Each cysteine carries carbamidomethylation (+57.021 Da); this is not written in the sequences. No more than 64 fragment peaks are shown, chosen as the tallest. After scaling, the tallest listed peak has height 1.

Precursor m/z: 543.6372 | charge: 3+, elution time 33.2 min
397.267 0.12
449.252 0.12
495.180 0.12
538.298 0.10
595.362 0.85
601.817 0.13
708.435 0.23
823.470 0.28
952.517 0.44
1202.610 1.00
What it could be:
1. ILSLSYEDLPTHLK [fairly confident, 90%]
Modified residues: none
Molecular formula: C75H121N17O23
Matched intensity: 90%
Observed mass: 1627.890 Da
Order not shown by the fragments: I1-L4, S5-Y6, P10-K14
Identified fragments: [(595.362, "y5"), (708.435, "y6"), (823.470, "y7"), (952.517, "y8"), (1202.610, "y10"), (601.817, "y10^2"), (449.252, "int(LPTH)")]

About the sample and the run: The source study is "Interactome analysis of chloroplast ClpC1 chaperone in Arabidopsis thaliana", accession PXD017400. The material is from Arabidopsis thaliana. Cleavage enzyme: trypsin. Spectra from Q Exactive.